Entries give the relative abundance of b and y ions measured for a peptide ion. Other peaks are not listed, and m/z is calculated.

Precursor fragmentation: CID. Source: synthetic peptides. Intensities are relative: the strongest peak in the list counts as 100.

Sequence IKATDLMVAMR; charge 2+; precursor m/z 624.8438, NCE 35
	[175.12, 0.2] [y1]
	[242.19, 10.8] [b2]
	[265.15, 0.7] [b5²⁺]
	[304.16, 0.4] [y5²⁺]
	[306.16, 2.9] [y2]
	[313.22, 4.5] [b3]
	[377.20, 8.1] [y3]
	[387.21, 0.7] [b7²⁺]
	[414.27, 2.7] [b4]
	[418.21, 0.6] [y7²⁺]
	[468.74, 1.2] [y8²⁺]
	[472.27, 0.8] [b9²⁺]
	[476.26, 7.5] [y4]
	[504.25, 1.2] [y9²⁺]
	[529.30, 12.2] [b5]
	[537.79, 1.8] [b10²⁺]
	[568.30, 28.8] [y10²⁺]
	[607.31, 32.4] [y5]
	[642.38, 4.5] [b6]
	[720.39, 21.5] [y6]
	[773.42, 4.7] [b7]
	[835.42, 15.0] [y7]
	[872.49, 8.0] [b8]
	[936.46, 26.0] [y8]
	[943.53, 2.7] [b9]
	[1007.50, 100.0] [y9]
	[1074.57, 3.7] [b10]
	[1135.60, 1.2] [y10]

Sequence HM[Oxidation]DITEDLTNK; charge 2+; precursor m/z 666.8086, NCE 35
	[261.16, 11.3] [y2]
	[285.10, 22.1] [b2]
	[360.18, 0.8] [y6²⁺]
	[362.20, 14.5] [y3]
	[372.16, 1.9] [b6²⁺]
	[400.13, 13.0] [b3]
	[410.71, 1.4] [y7²⁺]
	[429.67, 3.6] [b7²⁺]
	[467.25, 1.7] [y8²⁺]
	[475.29, 71.1] [y4]
	[486.21, 5.0] [b8²⁺]
	[513.21, 26.0] [b4]
	[524.76, 2.9] [y9²⁺]
	[536.73, 11.3] [b9²⁺]
	[590.31, 32.3] [y5]
	[593.76, 5.9] [b10²⁺]
	[598.28, 27.4] [y10²⁺]
	[614.26, 11.5] [b5]
	[719.36, 9.4] [y6]
	[743.30, 19.4] [b6]
	[820.40, 55.2] [y7]
	[858.33, 70.5] [b7]
	[933.49, 36.2] [y8]
	[971.41, 26.1] [b8]
	[1048.52, 100.0] [y9]
	[1072.46, 23.8] [b9]
	[1186.50, 12.3] [b10]
	[1195.55, 53.4] [y10]

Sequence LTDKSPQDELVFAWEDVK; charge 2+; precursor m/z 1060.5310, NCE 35
	[330.17, 0.7] [b3]
	[361.21, 3.2] [y3]
	[458.26, 11.8] [b4]
	[490.25, 6.8] [y4]
	[507.74, 0.2] [b9²⁺]
	[545.29, 24.0] [b5]
	[564.28, 0.4] [b10²⁺]
	[618.32, 0.5] [y10²⁺]
	[642.35, 1.5] [b6]
	[675.83, 0.7] [y11²⁺]
	[676.33, 19.5] [y5]
	[687.35, 0.8] [b12²⁺]
	[722.87, 1.1] [b13²⁺]
	[739.86, 0.5] [y12²⁺]
	[747.37, 23.8] [y6]
	[770.40, 3.1] [b7]
	[788.39, 4.5] [y13²⁺]
	[815.91, 1.4] [b14²⁺]
	[831.90, 3.0] [y14²⁺]
	[880.43, 1.9] [b15²⁺]
	[885.43, 23.7] [b8]
	[894.44, 48.8] [y7]
	[895.95, 37.0] [y15²⁺]
	[953.47, 18.5] [y16²⁺]
	[987.48, 8.0] [b17²⁺]
	[993.50, 19.9] [y8]
	[1014.47, 7.6] [b9]
	[1106.59, 12.8] [y9]
	[1127.56, 10.5] [b10]
	[1226.63, 30.0] [b11]
	[1235.63, 36.5] [y10]
	[1350.66, 8.8] [y11]
	[1373.69, 19.1] [b12]
	[1444.73, 22.0] [b13]
	[1478.72, 2.9] [y12]
	[1575.77, 100.0] [y13]
	[1630.81, 9.0] [b14]
	[1662.80, 40.5] [y14]
	[1759.85, 6.7] [b15]
	[1790.90, 0.3] [y15]
	[1874.88, 22.1] [b16]
	[1905.92, 0.3] [y16]
	[1973.95, 2.5] [b17]

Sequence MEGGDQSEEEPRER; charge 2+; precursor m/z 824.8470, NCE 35
	[261.09, 1.3] [b2]
	[304.16, 2.6] [y2]
	[318.11, 0.6] [b3]
	[375.13, 0.6] [b4]
	[460.26, 0.7] [y3]
	[490.16, 4.2] [b5]
	[516.24, 3.6] [y8²⁺]
	[557.32, 58.4] [y4]
	[580.27, 94.6] [y9²⁺]
	[618.22, 2.0] [b6]
	[637.78, 4.8] [y10²⁺]
	[666.29, 4.0] [y11²⁺]
	[673.27, 0.2] [b12²⁺]
	[686.36, 22.6] [y5]
	[694.81, 100.0] [y12²⁺]
	[705.25, 1.8] [b7]
	[737.79, 0.9] [b13²⁺]
	[759.33, 3.3] [y13²⁺]
	[815.40, 23.4] [y6]
	[834.29, 1.6] [b8]
	[944.44, 2.9] [y7]
	[963.34, 5.0] [b9]
	[1031.48, 4.1] [y8]
	[1092.38, 11.8] [b10]
	[1159.53, 2.6] [y9]
	[1189.43, 0.3] [b11]
	[1274.56, 0.1] [y10]
	[1331.58, 0.1] [y11]
	[1345.53, 2.7] [b12]
	[1388.60, 0.6] [y12]
	[1474.58, 12.8] [b13]
	[1517.65, 0.2] [y13]

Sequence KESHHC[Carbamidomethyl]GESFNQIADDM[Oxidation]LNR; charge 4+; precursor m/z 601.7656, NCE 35
	[173.09, 0.2] [b3²⁺]
	[175.12, 2.1] [y1]
	[207.10, 0.3] [b5³⁺]
	[258.14, 0.8] [b2]
	[260.45, 0.1] [b6³⁺]
	[275.14, 0.4] [y4²⁺]
	[279.45, 0.4] [b7³⁺]
	[289.16, 5.2] [y2]
	[310.15, 0.7] [b5²⁺]
	[322.47, 1.3] [b8³⁺]
	[332.66, 2.8] [y5²⁺]
	[345.18, 0.7] [b3]
	[351.48, 1.0] [b9³⁺]
	[390.17, 4.1] [b6²⁺]
	[390.17, 4.1] [y6²⁺]
	[400.50, 1.6] [b10³⁺]
	[402.25, 5.0] [y3]
	[425.69, 14.0] [y7²⁺]
	[438.52, 7.4] [b11³⁺]
	[481.20, 65.9] [b12³⁺]
	[483.20, 3.5] [b8²⁺]
	[518.90, 50.4] [b13³⁺]
	[526.71, 4.4] [b9²⁺]
	[546.26, 3.7] [y9²⁺]
	[549.28, 6.8] [y4]
	[580.92, 21.1] [b15³⁺]
	[600.25, 0.1] [b10²⁺]
	[603.28, 0.1] [y10²⁺]
	[619.26, 6.6] [b16³⁺]
	[619.29, 6.6] [b5]
	[641.61, 1.4] [y16³⁺]
	[657.27, 9.8] [b11²⁺]
	[664.31, 7.4] [y5]
	[668.27, 13.6] [b17³⁺]
	[687.30, 2.2] [y17³⁺]
	[716.31, 3.8] [y18³⁺]
	[720.33, 2.5] [y12²⁺]
	[721.30, 100.0] [b12²⁺]
	[743.98, 19.6] [b19³⁺]
	[759.32, 5.5] [y19³⁺]
	[777.84, 27.0] [b13²⁺]
	[779.33, 33.4] [b6]
	[779.34, 33.4] [y6]
	[784.85, 2.9] [y13²⁺]
	[813.36, 8.0] [b14²⁺]
	[813.36, 8.0] [y14²⁺]
	[836.35, 1.7] [b7]
	[850.37, 51.3] [y7]
	[870.87, 3.5] [b15²⁺]
	[893.38, 0.6] [y15²⁺]
	[928.39, 1.4] [b16²⁺]
	[963.46, 5.1] [y8]
	[965.39, 0.8] [b8]
	[1001.90, 1.2] [b17²⁺]
	[1030.44, 0.9] [y17²⁺]
	[1052.42, 0.1] [b9]
	[1058.45, 0.3] [b18²⁺]
	[1091.52, 0.2] [y9]
	[1115.47, 0.1] [b19²⁺]
	[1138.48, 0.1] [y19²⁺]
	[1199.49, 0.1] [b10]
	[1313.53, 0.1] [b11]
	[1554.68, 0.1] [b13]

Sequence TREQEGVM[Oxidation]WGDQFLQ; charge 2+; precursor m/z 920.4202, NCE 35
	[258.16, 0.8] [b2]
	[260.16, 2.6] [y2]
	[387.20, 4.6] [b3]
	[407.23, 7.5] [y3]
	[474.22, 0.2] [b8²⁺]
	[515.26, 15.2] [b4]
	[535.29, 8.4] [y4]
	[567.26, 0.6] [b9²⁺]
	[595.77, 0.6] [b10²⁺]
	[644.30, 33.5] [b5]
	[650.31, 3.4] [y5]
	[653.28, 1.2] [b11²⁺]
	[701.32, 8.5] [b6]
	[707.34, 15.9] [y6]
	[717.31, 8.7] [b12²⁺]
	[790.84, 58.4] [b13²⁺]
	[800.39, 100.0] [b7]
	[869.90, 1.8] [y14²⁺]
	[893.42, 50.6] [y7]
	[947.43, 70.0] [b8]
	[1040.45, 67.3] [y8]
	[1133.50, 71.2] [b9]
	[1139.52, 4.8] [y9]
	[1190.53, 17.3] [b10]
	[1196.54, 19.5] [y10]
	[1305.55, 29.9] [b11]
	[1325.58, 10.1] [y11]
	[1433.61, 30.3] [b12]
	[1453.64, 3.5] [y12]
	[1580.68, 33.9] [b13]
	[1582.68, 9.0] [y13]
	[1693.76, 16.0] [b14]
	[1738.79, 0.1] [y14]

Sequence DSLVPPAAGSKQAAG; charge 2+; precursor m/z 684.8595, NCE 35
	[203.07, 0.3] [b2]
	[218.11, 0.2] [y3]
	[316.15, 14.7] [b3]
	[345.18, 0.3] [y8²⁺]
	[346.17, 0.4] [y4]
	[415.22, 23.1] [b4]
	[429.23, 1.3] [y10²⁺]
	[474.27, 1.1] [y5]
	[477.75, 100.0] [y11²⁺]
	[512.27, 1.8] [b5]
	[512.28, 1.8] [b11²⁺]
	[527.29, 4.5] [y12²⁺]
	[561.30, 1.4] [y6]
	[576.31, 1.1] [b12²⁺]
	[609.32, 6.0] [b6]
	[611.82, 14.1] [b13²⁺]
	[618.32, 4.2] [y7]
	[627.35, 2.9] [y14²⁺]
	[647.34, 33.9] [b14²⁺]
	[680.36, 0.1] [b7]
	[751.40, 1.9] [b8]
	[760.39, 0.5] [y9]
	[808.42, 1.6] [b9]
	[857.45, 2.9] [y10]
	[895.45, 0.9] [b10]
	[954.50, 95.7] [y11]
	[1023.55, 0.9] [b11]
	[1053.57, 1.4] [y12]
	[1151.61, 1.0] [b12]
	[1166.65, 0.2] [y13]
	[1222.64, 0.3] [b13]
	[1253.68, 0.1] [y14]

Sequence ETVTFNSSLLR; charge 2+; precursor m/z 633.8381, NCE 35
	[231.10, 3.3] [b2]
	[288.18, 17.5] [y5²⁺]
	[288.20, 17.5] [y2]
	[330.17, 4.8] [b3]
	[345.20, 0.5] [y6²⁺]
	[401.29, 9.7] [y3]
	[418.73, 1.7] [y7²⁺]
	[431.21, 6.8] [b4]
	[469.26, 19.8] [y8²⁺]
	[488.32, 22.9] [y4]
	[518.79, 19.0] [y9²⁺]
	[569.32, 1.1] [y10²⁺]
	[575.35, 39.7] [y5]
	[578.28, 5.6] [b5]
	[689.39, 100.0] [y6]
	[692.33, 4.0] [b6]
	[779.36, 2.2] [b7]
	[836.46, 53.7] [y7]
	[866.39, 2.0] [b8]
	[937.51, 62.6] [y8]
	[979.47, 2.1] [b9]
	[1036.58, 15.5] [y9]
	[1092.56, 3.8] [b10]
	[1137.63, 0.4] [y10]

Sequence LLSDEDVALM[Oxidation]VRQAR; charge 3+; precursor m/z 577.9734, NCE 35
	[175.12, 0.2] [y1]
	[227.18, 5.7] [b2]
	[246.16, 0.1] [y2]
	[265.66, 0.1] [y4²⁺]
	[314.21, 0.8] [b3]
	[315.20, 0.2] [y5²⁺]
	[374.21, 0.1] [y3]
	[388.71, 0.7] [y6²⁺]
	[429.23, 0.7] [b4]
	[445.26, 1.2] [y7²⁺]
	[480.77, 2.2] [y8²⁺]
	[530.31, 2.3] [y9²⁺]
	[530.32, 2.3] [y4]
	[558.28, 0.9] [b5]
	[587.82, 3.2] [y10²⁺]
	[629.38, 0.1] [y5]
	[652.34, 3.1] [y11²⁺]
	[673.30, 0.5] [b6]
	[679.85, 0.1] [b12²⁺]
	[709.86, 4.9] [y12²⁺]
	[743.88, 0.2] [b13²⁺]
	[753.37, 100.0] [y13²⁺]
	[772.37, 0.5] [b7]
	[776.42, 0.1] [y6]
	[779.40, 0.3] [b14²⁺]
	[809.91, 5.0] [y14²⁺]
	[843.41, 0.2] [b8]
	[889.50, 0.1] [y7]
	[956.49, 0.1] [b9]
	[1059.61, 0.1] [y9]
	[1202.60, 0.1] [b11]

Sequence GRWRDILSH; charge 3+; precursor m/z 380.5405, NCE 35
	[122.06, 0.2] [y2²⁺]
	[156.08, 43.8] [y1]
	[178.60, 0.1] [y3²⁺]
	[214.13, 3.2] [b2]
	[235.14, 0.4] [y4²⁺]
	[243.11, 10.8] [y2]
	[278.66, 8.6] [b4²⁺]
	[292.66, 0.5] [y5²⁺]
	[336.17, 87.6] [b5²⁺]
	[356.19, 11.5] [y3]
	[370.71, 12.2] [y6²⁺]
	[392.71, 9.9] [b6²⁺]
	[400.21, 0.8] [b3]
	[449.26, 22.8] [b7²⁺]
	[463.75, 17.6] [y7²⁺]
	[469.28, 12.8] [y4]
	[492.77, 100.0] [b8²⁺]
	[556.31, 0.1] [b4]
	[584.30, 3.3] [y5]
	[671.34, 0.5] [b5]
	[740.40, 0.1] [y6]
	[784.42, 0.2] [b6]
	[897.51, 0.3] [b7]

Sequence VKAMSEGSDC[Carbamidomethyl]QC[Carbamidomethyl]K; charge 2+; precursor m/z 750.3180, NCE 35
	[228.17, 7.8] [b2]
	[299.21, 5.2] [b3]
	[307.14, 4.6] [y2]
	[395.69, 0.3] [b8²⁺]
	[399.15, 0.7] [y6²⁺]
	[430.25, 5.1] [b4]
	[435.20, 2.0] [y3]
	[492.18, 0.6] [y8²⁺]
	[517.28, 5.5] [b5]
	[535.70, 2.3] [y9²⁺]
	[595.23, 43.0] [y4]
	[597.25, 1.7] [b11²⁺]
	[601.22, 0.9] [y10²⁺]
	[636.74, 2.4] [y11²⁺]
	[646.32, 22.5] [b6]
	[677.27, 3.8] [b12²⁺]
	[700.78, 28.5] [y12²⁺]
	[703.34, 5.9] [b7]
	[710.26, 15.0] [y5]
	[790.38, 6.0] [b8]
	[797.29, 12.2] [y6]
	[854.31, 65.0] [y7]
	[905.40, 38.2] [b9]
	[983.36, 24.5] [y8]
	[1065.43, 4.2] [b10]
	[1070.39, 62.5] [y9]
	[1193.49, 9.6] [b11]
	[1201.43, 34.4] [y10]
	[1272.47, 100.0] [y11]
	[1353.52, 5.3] [b12]
	[1400.56, 0.2] [y12]